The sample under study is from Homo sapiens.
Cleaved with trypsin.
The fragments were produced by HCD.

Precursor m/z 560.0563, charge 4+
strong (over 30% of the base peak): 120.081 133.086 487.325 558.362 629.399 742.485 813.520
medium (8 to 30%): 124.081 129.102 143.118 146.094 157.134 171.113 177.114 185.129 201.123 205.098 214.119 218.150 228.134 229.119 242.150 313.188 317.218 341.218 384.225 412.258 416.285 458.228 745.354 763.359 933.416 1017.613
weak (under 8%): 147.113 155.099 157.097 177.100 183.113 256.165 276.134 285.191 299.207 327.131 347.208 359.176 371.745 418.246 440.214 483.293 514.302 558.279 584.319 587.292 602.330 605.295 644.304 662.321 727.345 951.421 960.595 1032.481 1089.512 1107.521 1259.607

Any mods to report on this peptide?
Modifications to report: none.

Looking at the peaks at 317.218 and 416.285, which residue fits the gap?
The gap amounts to 99.067; the matching residue is valine (V) at residue mass 99.068.

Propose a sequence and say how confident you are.
LDAGTFGTMGVGLGFAIAAAVVAK [high, 99%]

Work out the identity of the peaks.
y7 at 629.40, F immonium at 120.08, y6 at 558.36, y8 at 742.49, y9 at 813.52, y5 at 487.33, y11 at 1017.61, b8-H2O at 745.35, y3 at 317.22, internal AAAV at 313.19, b2 at 229.12, internal GVG at 214.12, y2 at 218.15, internal AI-CO at 157.13, internal GL-CO at 143.12, y4 at 416.29, y1-H2O at 129.10, b10-H2O at 933.42, internal AAV at 242.15, b8 at 763.36, internal AI at 185.13, internal GL at 171.11, internal FG at 205.10, internal GLG at 228.13, b5 at 458.23, a2 at 201.12, internal AAVV at 341.22, internal GFA at 276.13, b12-H2O at 1089.51, b14-H2O at 1259.61, b5-H2O at 440.21, y1 at 147.11, y3-H2O at 299.21, b7 at 662.32, b10 at 951.42, internal GV at 157.10, b6-H2O at 587.29, b7-H2O at 644.30, y10 at 960.60, b6 at 605.30, b12 at 1107.52, y8(2+) at 371.75, b11-H2O at 1032.48, internal AIA at 256.17

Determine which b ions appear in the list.
b2, b5, b6, b7, b8, b10 and b12.

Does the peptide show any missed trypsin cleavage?
Count: 0.

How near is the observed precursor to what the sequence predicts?
Calculated m/z: 560.0554; error: +1.6 ppm.

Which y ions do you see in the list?
y1, y2, y3, y4, y5, y6, y7, y8, y9, y10 and y11.